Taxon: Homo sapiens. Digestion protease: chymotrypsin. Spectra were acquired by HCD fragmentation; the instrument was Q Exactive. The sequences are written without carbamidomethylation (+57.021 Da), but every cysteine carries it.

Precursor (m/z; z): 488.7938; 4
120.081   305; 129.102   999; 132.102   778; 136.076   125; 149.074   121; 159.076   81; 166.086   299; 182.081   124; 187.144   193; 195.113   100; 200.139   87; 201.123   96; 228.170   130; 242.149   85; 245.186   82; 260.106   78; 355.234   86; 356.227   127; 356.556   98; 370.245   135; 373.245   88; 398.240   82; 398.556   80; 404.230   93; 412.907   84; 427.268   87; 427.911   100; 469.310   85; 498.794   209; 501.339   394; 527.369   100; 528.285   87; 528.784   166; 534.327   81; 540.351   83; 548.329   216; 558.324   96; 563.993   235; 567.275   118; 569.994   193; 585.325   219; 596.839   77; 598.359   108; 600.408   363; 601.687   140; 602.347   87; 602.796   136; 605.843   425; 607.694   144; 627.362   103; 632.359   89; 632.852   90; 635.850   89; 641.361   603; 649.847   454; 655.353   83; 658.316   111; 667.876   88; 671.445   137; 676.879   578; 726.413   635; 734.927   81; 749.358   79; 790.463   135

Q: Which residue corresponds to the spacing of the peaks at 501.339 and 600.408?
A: The two peaks differ by 99.069; this matches valine (V), residue mass 99.068.

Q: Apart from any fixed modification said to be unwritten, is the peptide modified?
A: No reportable modification.

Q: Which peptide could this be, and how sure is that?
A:
- KAKKAPKEDVDAAVKQLL [near certain, 99%]

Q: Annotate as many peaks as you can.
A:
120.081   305 [none]; 129.102   999 [none]; 132.102   778 [y1]; 136.076   125 [none]; 149.074   121 [none]; 159.076   81 [none]; 166.086   299 [none]; 182.081   124 [none]; 187.144   193 [none]; 195.113   100 [none]; 200.139   87 [b2]; 201.123   96 [none]; 228.170   130 [internal VK]; 242.149   85 [internal QL]; 245.186   82 [y2]; 260.106   78 [none]; 355.234   86 [y3-H2O]; 356.227   127 [internal VKQ]; 356.556   98 [none]; 370.245   135 [internal KQL]; 373.245   88 [y3]; 398.240   82 [none]; 398.556   80 [none]; 404.230   93 [b11+++]; 412.907   84 [none]; 427.268   87 [internal AVKQ]; 427.911   100 [b12+++]; 469.310   85 [internal VKQL]; 498.794   209 [b9++]; 501.339   394 [y4]; 527.369   100 [b5]; 528.285   87 [none]; 528.784   166 [none]; 534.327   81 [none]; 540.351   83 [none]; 548.329   216 [b10++]; 558.324   96 [none]; 563.993   235 [none]; 567.275   118 [none]; 569.994   193 [b16+++]; 585.325   219 [none]; 596.839   77 [b11-H2O++]; 598.359   108 [none]; 600.408   363 [y5]; 601.687   140 [none]; 602.347   87 [none]; 602.796   136 [none]; 605.843   425 [b11++]; 607.694   144 [b17+++]; 627.362   103 [none]; 632.359   89 [b12-H2O++]; 632.852   90 [b12-NH3++]; 635.850   89 [none]; 641.361   603 [b12++]; 649.847   454 [none]; 655.353   83 [none]; 658.316   111 [none]; 667.876   88 [b13-H2O++]; 671.445   137 [y6]; 676.879   578 [b13++]; 726.413   635 [b14++]; 734.927   81 [none]; 749.358   79 [none]; 790.463   135 [b15++]

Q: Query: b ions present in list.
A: b2, b5, b9, b10, b11, b12, b13, b14, b15, b16 and b17.

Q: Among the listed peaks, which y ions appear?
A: y1, y2, y3, y4, y5 and y6.